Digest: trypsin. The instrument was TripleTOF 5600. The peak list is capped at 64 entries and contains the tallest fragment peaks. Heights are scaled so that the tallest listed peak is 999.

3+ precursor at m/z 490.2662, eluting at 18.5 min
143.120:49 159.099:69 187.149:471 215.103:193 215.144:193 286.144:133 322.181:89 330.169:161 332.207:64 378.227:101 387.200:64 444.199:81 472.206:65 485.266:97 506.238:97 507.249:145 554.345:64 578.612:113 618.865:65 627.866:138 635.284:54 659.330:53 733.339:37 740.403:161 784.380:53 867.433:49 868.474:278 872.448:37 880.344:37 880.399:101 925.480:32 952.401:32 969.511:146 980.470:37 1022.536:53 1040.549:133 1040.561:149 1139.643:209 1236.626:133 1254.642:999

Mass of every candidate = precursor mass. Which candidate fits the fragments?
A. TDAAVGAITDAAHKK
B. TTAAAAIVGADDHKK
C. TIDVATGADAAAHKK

TIDVATGADAAAHKK, option C. Number of matched b and y ions: 1 for A, 0 for B and 10 for C.

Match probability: 0.99
Fragment annotation:
| m/z | ion |
|---|---|
| 1254.642 | y13 |
| 187.149 | a2 |
| 868.474 | y9 |
| 1139.643 | y12 |
| 215.103 | DV internal |
| 215.144 | b2 |
| 330.169 | b3 |
| 740.403 | y7 |
| 969.511 | y10 |
| 1236.626 | y13-H2O |
| 286.144 | DVA internal |
| 1040.549 | y11 |
| 485.266 | y10++ |
| 554.345 | y5 |
| 1022.536 | y11-H2O |